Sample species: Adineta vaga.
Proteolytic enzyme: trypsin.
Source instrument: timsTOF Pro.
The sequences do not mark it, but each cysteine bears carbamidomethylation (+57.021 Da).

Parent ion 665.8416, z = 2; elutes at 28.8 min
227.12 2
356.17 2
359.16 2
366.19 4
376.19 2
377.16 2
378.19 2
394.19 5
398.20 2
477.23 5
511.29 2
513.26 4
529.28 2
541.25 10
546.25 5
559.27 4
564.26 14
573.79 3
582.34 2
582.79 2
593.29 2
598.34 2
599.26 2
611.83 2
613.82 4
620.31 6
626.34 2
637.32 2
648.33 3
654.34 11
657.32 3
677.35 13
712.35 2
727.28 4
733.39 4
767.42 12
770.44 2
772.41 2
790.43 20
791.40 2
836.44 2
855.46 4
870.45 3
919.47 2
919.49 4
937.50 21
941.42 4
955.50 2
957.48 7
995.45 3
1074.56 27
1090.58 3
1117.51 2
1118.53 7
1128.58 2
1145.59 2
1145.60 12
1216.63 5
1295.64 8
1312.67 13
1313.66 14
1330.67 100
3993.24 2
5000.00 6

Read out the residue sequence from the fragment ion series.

For precursor m/z 665.8416 and charge 2+: neutral mass 1329.669 Da.

y ladder from the C-terminus, baseline water + proton = 19.018:
y? 376.19: +357.17 = a gap that this step does not resolve
y? 477.23: +101.04 = T
y? 564.26: +87.03 = S
y? 677.35: +113.09 = L/I
y? 790.43: +113.08 = L/I
y? 937.50: +147.07 = F
y? 1074.56: +137.06 = H
y? 1145.60: +71.04 = A
y? 1216.63: +71.03 = A
Subtract the last y ion from the whole peptide (MH+): 114.05 = N

b ions read from the N-terminal end; the starting point is a proton (1.007):
b? 394.19: +393.18 = a gap that this step does not resolve
b? 541.25: +147.06 = F
b? 654.34: +113.09 = L/I
b? 767.42: +113.08 = L/I
b? 955.50: +188.08 = maybe G + M, or S + T; order not shown
End of the b ladder to MH+ - H2O: 357.17 = a gap that this step does not resolve

Sequence with mass gaps: NAAHFLLST(357.17 Da). Read L as L or I.

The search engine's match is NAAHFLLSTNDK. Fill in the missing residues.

NDK weighs 357.165, for the gap of 357.17.
Its calculated mass is 1329.668 Da, and the precursor gives 1329.669.

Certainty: confident
Fragment assignments:
mz,ion
356.17,int(AHF)
359.16,y3-17
366.19,a4
376.19,y3
377.16,b4-17
394.19,b4
477.23,y4
513.26,a5
529.28,y9-17(2+)
541.25,b5
546.25,y5-18
564.26,y5
637.32,b6-17
654.34,b6
657.32,p-17(2+)
677.35,y6
767.42,b7
772.41,y7-18
790.43,y7
836.44,b8-18
919.49,y8-18
937.50,y8
955.50,b9
1074.56,y9
1128.58,y10-17
1145.60,y10
1216.63,y11
1330.67,p